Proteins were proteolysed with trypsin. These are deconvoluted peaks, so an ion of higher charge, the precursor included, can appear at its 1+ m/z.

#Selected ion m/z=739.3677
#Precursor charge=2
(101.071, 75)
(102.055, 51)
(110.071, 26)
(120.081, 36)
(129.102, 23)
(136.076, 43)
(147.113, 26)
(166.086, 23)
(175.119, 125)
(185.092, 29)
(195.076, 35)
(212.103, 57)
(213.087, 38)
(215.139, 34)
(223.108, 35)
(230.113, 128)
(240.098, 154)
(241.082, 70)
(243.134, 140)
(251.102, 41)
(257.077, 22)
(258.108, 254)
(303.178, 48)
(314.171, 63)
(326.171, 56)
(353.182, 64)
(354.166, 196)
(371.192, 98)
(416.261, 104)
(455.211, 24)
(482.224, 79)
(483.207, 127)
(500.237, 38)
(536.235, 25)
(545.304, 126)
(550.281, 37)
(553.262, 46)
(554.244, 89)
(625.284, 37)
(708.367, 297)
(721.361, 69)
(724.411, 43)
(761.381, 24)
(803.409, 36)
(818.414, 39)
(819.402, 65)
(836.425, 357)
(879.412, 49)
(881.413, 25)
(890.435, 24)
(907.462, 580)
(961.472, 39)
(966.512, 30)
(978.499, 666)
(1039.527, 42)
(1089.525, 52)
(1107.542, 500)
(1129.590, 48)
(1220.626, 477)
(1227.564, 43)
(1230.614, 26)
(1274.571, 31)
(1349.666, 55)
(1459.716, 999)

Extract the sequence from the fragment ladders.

Since the precursor at m/z 739.3677 has charge 2+, its neutral mass is 1476.721 Da.

Stepping through the y ions from the C-terminus, beginning from water plus a proton (19.018):
y1 175.119: +156.101 = R
y2 303.178: +128.059 = Q
y3 416.261: +113.083 = L/I
y4 545.304: +129.043 = E
y5 708.367: +163.063 = Y
y6 836.425: +128.058 = Q
y7 907.462: +71.037 = A
y8 978.499: +71.037 = A
y9 1107.542: +129.043 = E
y10 1220.626: +113.084 = L/I
y11 1349.666: +129.040 = E
Last y ion to MH+: 128.06 = Q

From the N-terminus, the b series, with one proton (1.007) as its origin:
b2 258.108: +257.101 = a gap that fits A + W, or C(+57.02) + P, or E + Q (order open)
b3 371.192: +113.084 = L/I
b4 500.237: +129.045 = E

The peptide matched here is QELEAAQYELQR; its mass is calculated as 1476.721 Da. These steps cannot tell L from I.

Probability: 99%
Fragment annotation: 101.071 -> a1; 102.055 -> immonium E; 136.076 -> immonium Y; 175.119 -> y1; 215.139 -> int EL-CO; 230.113 -> a2; 240.098 -> b2-H2O; 241.082 -> b2-NH3; 243.134 -> int EL; 258.108 -> b2; 303.178 -> y2; 314.171 -> int LEA; 353.182 -> b3-H2O; 354.166 -> b3-NH3; 371.192 -> b3; 416.261 -> y3; 482.224 -> b4-H2O; 483.207 -> b4-NH3; 500.237 -> b4; 545.304 -> y4; 553.262 -> b5-H2O; 554.244 -> b5-NH3; 625.284 -> b6-NH3; 708.367 -> y5; 818.414 -> y6-H2O; 819.402 -> y6-NH3; 836.425 -> y6; 890.435 -> y7-NH3; 907.462 -> y7; 961.472 -> y8-NH3; 978.499 -> y8; 1089.525 -> y9-H2O; 1107.542 -> y9; 1220.626 -> y10; 1349.666 -> y11